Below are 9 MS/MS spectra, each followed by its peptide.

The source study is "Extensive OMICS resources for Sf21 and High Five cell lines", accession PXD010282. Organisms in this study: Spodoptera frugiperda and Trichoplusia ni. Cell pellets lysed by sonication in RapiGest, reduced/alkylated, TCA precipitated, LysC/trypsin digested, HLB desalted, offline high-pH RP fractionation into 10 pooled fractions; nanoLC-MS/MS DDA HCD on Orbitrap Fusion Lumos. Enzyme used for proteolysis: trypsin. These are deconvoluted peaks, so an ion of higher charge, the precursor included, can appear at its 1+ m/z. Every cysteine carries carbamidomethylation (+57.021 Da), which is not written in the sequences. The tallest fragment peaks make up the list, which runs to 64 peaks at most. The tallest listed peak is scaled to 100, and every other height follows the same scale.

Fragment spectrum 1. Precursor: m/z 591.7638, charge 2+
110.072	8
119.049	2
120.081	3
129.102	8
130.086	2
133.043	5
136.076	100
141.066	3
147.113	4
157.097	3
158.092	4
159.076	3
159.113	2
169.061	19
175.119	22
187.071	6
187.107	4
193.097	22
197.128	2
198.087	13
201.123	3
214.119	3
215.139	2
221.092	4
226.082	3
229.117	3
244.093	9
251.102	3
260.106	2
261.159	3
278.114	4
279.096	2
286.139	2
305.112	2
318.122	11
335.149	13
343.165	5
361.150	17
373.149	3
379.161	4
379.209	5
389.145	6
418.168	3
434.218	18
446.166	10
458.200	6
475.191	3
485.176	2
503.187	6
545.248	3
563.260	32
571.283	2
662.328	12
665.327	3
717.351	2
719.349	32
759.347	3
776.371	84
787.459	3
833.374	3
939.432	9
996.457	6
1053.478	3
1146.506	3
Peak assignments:
- y1+, 175.119
- y2+, 335.149
- y3+, 434.218
- y4+, 563.260
- y5+, 662.328
- y6+, 719.349
- y7+, 776.371
- y8+, 939.432
- y9+, 996.457
- y10+, 1053.478
- b2+, 187.071
- b3+, 244.093
- y1-NH3+, 158.092
- y2-NH3+, 318.122
- y4-H2O+, 545.248
- y7-NH3+, 759.347
- b2-H2O+, 169.061
- b3-H2O+, 226.082
- b4-H2O+, 389.145
- b5-H2O+, 446.166
- b6-H2O+, 503.187
- a2+, 159.076
- int. GV-CO, 129.102
- int. GV, 157.097
- int. GY-CO, 193.097
- int. VE-CO, 201.123
- int. GGV, 214.119
- int. GY, 221.092
- int. VE, 229.117
- int. VC, 260.106
- int. GGY, 278.114
- int. GVE, 286.139
- imm C(cam), 133.043
- imm Y, 136.076
Top hit: EGGYGGVEVCR (99%)

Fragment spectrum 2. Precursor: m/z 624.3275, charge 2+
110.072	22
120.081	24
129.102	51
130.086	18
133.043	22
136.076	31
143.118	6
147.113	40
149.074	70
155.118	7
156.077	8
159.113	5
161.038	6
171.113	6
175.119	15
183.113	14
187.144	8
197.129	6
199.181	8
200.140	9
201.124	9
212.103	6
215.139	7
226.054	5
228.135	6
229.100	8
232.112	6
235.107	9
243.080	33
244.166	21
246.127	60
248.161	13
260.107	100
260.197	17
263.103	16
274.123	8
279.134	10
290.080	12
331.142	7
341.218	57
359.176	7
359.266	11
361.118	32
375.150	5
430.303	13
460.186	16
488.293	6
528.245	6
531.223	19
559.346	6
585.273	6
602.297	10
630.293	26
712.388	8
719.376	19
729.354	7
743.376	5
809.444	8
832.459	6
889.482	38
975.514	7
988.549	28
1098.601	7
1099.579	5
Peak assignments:
- y1+, 147.113
- y2+, 260.197
- y3+, 359.266
- y4+, 430.303
- y5+, 559.346
- y6+, 719.376
- y7+, 832.459
- y8+, 889.482
- y9+, 988.549
- b2+, 260.107
- b3+, 359.176
- y1-H2O+, 129.102
- y1-NH3+, 130.086
- y10-H2O+, 1098.601
- y10-NH3+, 1099.579
- b2-NH3+, 243.080
- a2+, 232.112
- int. GLC, 331.142
- int. CEA, 361.118
- int. GLCE, 460.186
- imm C(cam), 133.043
Top hit: MQVGLCEAVIK (99%)

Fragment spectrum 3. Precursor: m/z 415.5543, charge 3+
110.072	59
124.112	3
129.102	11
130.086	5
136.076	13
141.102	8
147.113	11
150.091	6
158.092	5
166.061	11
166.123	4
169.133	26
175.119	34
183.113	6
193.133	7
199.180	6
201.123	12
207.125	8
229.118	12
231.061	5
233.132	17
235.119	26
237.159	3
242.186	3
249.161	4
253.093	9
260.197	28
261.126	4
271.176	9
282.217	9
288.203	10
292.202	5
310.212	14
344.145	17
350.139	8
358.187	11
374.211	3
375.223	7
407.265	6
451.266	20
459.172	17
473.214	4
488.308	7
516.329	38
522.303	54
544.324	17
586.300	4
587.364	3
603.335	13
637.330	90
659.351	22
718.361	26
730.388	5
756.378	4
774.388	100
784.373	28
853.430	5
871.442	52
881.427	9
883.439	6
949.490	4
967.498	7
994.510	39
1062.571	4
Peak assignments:
- y1+, 175.119
- y2+, 288.203
- y3+, 451.266
- y4+, 522.303
- y5+, 637.330
- y6+, 774.388
- y7+, 871.442
- b2+, 261.126
- b3+, 374.211
- y1-NH3+, 158.092
- y2-NH3+, 271.176
- y6-H2O+, 756.378
- y7-H2O+, 853.430
- y8-NH3+, 967.498
- b3-CH4SO+, 310.212
- b4-CH4SO+, 407.265
- b5-CH4SO+, 544.324
- b6-CH4SO+, 659.351
- b7-CH4SO+, 730.388
- a2+, 233.132
- int. PH-CO, 207.125
- int. PH, 235.119
- int. HD, 253.093
- imm H, 110.072
- imm Y, 136.076
Top hit: M(ox)LIPHDAYIR (99%)

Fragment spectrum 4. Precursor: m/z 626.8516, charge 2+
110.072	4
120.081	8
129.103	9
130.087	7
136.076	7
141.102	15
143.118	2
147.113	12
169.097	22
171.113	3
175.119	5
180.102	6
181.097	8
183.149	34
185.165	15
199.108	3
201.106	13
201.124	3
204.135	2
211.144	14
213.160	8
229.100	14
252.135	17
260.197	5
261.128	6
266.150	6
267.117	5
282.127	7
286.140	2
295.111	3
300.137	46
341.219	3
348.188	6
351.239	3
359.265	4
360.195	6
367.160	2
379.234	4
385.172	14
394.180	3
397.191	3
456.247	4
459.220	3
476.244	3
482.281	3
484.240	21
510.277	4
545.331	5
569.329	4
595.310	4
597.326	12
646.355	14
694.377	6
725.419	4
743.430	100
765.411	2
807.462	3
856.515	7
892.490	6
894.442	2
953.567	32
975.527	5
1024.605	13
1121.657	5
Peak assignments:
- y1+, 147.113
- y2+, 260.197
- y3+, 359.265
- y5+, 545.331
- y7+, 743.430
- y8+, 856.515
- y9+, 953.567
- y10+, 1024.605
- y11+, 1121.657
- b2+, 229.100
- b3+, 300.137
- b4+, 397.191
- b5+, 510.277
- b9+, 894.442
- y1-H2O+, 129.103
- y1-NH3+, 130.087
- y7-H2O+, 725.419
- b3-H2O+, 282.127
- a2+, 201.106
- a5+, 482.281
- int. PA-CO, 141.102
- int. PA, 169.097
- int. PT-CO, 171.113
- int. PT-H2O, 181.097
- int. PI-CO, 183.149
- int. VI-CO, 185.165
- int. PT, 199.108
- int. PI, 211.144
- int. VI, 213.160
- int. PAP, 266.150
- int. GEV, 286.140
- int. PAPI, 379.234
- int. PTGE, 385.172
- int. PTGEV, 484.240
- int. PIPTGE, 595.310
- int. PTGEVI, 597.326
Top hit: MPAPIPTGEVIK (99%)

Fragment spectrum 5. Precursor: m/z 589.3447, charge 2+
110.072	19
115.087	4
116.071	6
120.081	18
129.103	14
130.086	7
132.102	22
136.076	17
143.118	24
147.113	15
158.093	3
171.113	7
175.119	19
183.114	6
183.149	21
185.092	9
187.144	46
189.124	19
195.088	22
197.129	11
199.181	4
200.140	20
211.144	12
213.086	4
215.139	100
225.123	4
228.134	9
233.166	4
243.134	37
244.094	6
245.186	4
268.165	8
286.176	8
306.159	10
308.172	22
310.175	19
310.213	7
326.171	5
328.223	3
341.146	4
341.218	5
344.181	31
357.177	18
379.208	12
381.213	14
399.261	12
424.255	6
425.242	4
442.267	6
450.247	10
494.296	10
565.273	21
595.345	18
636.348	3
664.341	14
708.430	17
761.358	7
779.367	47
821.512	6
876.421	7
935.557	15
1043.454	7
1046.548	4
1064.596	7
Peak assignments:
- y1+, 147.113
- y2+, 310.175
- y3+, 381.213
- y4+, 494.296
- y5+, 595.345
- y6+, 708.430
- y7+, 821.512
- y8+, 935.557
- y9+, 1064.596
- b2+, 243.134
- b3+, 357.177
- y1-H2O+, 129.103
- y1-NH3+, 130.086
- b2-H2O+, 225.123
- a2+, 215.139
- int. TLA-H2O, 268.165
- int. TLA, 286.176
- int. LLT-H2O, 310.213
- int. LLT, 328.223
- int. NLL, 341.218
- int. LTLA, 399.261
- int. NLLT, 442.267
- imm Y, 136.076
Top hit: IENLLTLAYK (99%)

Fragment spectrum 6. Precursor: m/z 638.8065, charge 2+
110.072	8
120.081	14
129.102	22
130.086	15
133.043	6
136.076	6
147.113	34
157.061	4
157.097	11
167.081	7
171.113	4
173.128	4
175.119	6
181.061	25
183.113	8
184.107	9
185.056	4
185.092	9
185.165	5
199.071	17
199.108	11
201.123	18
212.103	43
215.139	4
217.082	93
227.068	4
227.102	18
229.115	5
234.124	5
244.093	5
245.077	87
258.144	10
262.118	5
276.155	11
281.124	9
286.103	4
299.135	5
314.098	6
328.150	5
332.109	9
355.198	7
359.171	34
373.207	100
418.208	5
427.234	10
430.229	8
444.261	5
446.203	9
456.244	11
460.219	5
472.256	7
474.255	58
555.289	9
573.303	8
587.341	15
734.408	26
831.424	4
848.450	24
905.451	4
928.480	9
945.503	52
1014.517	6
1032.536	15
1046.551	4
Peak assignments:
- y1+, 147.113
- y2+, 276.155
- y3+, 373.207
- y4+, 474.255
- y5+, 587.341
- y6+, 734.408
- y7+, 848.450
- y8+, 945.503
- y9+, 1032.536
- b2+, 245.077
- b3+, 332.109
- y1-H2O+, 129.102
- y1-NH3+, 130.086
- y2-H2O+, 258.144
- y3-H2O+, 355.198
- y4-H2O+, 456.244
- y7-NH3+, 831.424
- y8-NH3+, 928.480
- y9-H2O+, 1014.517
- b2-H2O+, 227.068
- b3-H2O+, 314.098
- a2+, 217.082
- int. SP-CO, 157.097
- int. SP-H2O, 167.081
- int. TP-CO, 171.113
- int. PN-CO, 184.107
- int. SP, 185.092
- int. TP, 199.108
- int. PN, 212.103
- int. IT, 215.139
- int. PE, 227.102
- int. NF-CO, 234.124
- int. NF, 262.118
- int. SPN-H2O, 281.124
- int. SPN, 299.135
- int. TPE, 328.150
- int. PNF, 359.171
- int. SPNF, 446.203
- int. PNFI, 472.256
- int. PNFIT, 573.303
- imm F, 120.081
Top hit: DESPNFITPEK (99%)

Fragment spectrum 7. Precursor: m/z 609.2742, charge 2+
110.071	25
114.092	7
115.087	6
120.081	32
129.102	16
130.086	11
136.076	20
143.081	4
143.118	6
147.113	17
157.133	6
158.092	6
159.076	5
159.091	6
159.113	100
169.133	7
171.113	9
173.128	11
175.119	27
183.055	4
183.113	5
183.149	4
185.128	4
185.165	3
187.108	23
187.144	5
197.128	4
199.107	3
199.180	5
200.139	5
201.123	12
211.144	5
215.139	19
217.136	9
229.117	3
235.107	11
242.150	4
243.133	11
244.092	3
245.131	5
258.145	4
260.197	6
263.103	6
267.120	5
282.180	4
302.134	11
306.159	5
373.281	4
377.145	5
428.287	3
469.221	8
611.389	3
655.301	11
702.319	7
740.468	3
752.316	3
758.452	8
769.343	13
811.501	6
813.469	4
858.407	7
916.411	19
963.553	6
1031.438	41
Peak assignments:
- y1+, 175.119
- y2+, 306.159
- y3+, 469.221
- y4+, 655.301
- y5+, 769.343
- y6+, 916.411
- y7+, 1031.438
- b2+, 187.108
- b3+, 302.134
- y1-NH3+, 158.092
- y5-NH3+, 752.316
- a2+, 159.113
- int. DF-CO, 235.107
- int. DF, 263.103
- int. DFN, 377.145
- imm F, 120.081
- imm Y, 136.076
- imm W, 159.091
Top hit: SVDFNWYMR (99%)

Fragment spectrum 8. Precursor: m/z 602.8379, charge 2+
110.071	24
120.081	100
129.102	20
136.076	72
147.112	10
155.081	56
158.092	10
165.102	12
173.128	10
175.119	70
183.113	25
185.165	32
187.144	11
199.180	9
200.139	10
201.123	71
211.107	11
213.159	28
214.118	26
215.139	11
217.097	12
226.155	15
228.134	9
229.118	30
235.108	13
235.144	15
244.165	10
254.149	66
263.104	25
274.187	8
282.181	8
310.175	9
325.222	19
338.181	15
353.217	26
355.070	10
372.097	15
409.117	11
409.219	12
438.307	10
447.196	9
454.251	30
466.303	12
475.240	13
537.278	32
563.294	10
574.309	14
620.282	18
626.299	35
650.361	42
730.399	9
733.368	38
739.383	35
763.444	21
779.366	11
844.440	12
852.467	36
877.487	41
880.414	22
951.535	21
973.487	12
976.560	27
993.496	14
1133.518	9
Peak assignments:
- y1+, 175.119
- y2+, 338.181
- y3+, 409.219
- y4+, 537.278
- y5+, 650.361
- y6+, 763.444
- y7+, 877.487
- y8+, 976.560
- b2+, 229.118
- y1-NH3+, 158.092
- b2-H2O+, 211.107
- b3-H2O+, 310.175
- a2+, 201.123
- imm Y, 136.076
Top hit: EVVNLIQAYR (99%)

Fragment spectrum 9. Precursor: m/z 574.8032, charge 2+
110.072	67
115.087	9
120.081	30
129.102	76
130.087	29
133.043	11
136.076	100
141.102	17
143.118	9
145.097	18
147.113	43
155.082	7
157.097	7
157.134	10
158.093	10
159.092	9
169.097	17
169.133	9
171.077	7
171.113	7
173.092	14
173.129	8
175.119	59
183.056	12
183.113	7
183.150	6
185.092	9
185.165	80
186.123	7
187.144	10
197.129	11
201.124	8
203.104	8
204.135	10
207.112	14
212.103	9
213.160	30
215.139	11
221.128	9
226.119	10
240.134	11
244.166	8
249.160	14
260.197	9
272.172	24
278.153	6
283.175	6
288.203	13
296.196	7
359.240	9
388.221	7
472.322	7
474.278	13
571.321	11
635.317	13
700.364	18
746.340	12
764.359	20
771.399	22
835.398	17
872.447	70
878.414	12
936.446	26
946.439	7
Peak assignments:
- y1+, 175.119
- y2+, 288.203
- y3+, 359.240
- y5+, 635.317
- y6+, 764.359
- y7+, 835.398
- y8+, 936.446
- b2+, 213.160
- y1-NH3+, 158.093
- y5-CH4SO+, 571.321
- y6-CH4SO+, 700.364
- y7-CH4SO+, 771.399
- y8-CH4SO+, 872.447
- b3-H2O+, 296.196
- a2+, 185.165
Top hit: VLTAEEM(ox)ALR (99%)